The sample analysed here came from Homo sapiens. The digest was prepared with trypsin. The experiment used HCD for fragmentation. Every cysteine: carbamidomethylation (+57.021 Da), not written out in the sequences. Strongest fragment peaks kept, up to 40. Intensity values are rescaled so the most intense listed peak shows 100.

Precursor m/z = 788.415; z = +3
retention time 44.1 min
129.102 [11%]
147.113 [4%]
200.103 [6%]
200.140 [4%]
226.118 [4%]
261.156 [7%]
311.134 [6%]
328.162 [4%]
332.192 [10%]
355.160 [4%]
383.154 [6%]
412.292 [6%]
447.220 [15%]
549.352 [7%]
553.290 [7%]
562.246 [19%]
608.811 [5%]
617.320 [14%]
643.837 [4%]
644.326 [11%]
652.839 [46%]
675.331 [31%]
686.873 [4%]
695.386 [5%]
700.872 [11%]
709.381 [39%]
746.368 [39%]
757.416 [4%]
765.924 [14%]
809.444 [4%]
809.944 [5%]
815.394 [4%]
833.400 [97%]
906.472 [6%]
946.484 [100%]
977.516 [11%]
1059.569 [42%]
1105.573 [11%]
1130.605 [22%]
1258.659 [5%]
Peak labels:
- 147.113: y1
- 261.156: y2
- 332.192: y3
- 447.220: y4
- 562.246: y5
- 675.331: y6
- 746.368: y7
- 833.400: y8
- 946.484: y9
- 1059.569: y10
- 1130.605: y11
- 1258.659: y12
- 200.140: b2
- 412.292: b4
- 549.352: b5
- 906.472: b8
- 977.516: b9
- 1105.573: b10
- 553.290: b10^2
- 617.320: b11^2
- 652.839: b12^2
- 709.381: b13^2
- 765.924: b14^2
- 809.444: b15^2
- 129.102: y1-H2O
- 815.394: y8-H2O
- 608.811: b11-NH3^2
- 643.837: b12-H2O^2
- 644.326: b12-NH3^2
- 700.872: b13-NH3^2
- 757.416: b14-NH3^2
- 200.103: internal AQ
- 328.162: internal AQQ
- 809.944: b15^2 13C
Likeliest peptide: AKLVHNNEAQQAIISALDDANK
ID confidence: secure, 99%
Mods: none; Calculated mass: 2362.2241 Da; Intensity explained: 96%; Bond coverage: 17 of 21; Source protein: Outer dynein arm-docking complex subunit 4 (ODAD4, Q96NG3); Residues: 467-488; Species: Homo sapiens; Residues whose order the peaks leave open: A1-K2, L3-V4, N6-E8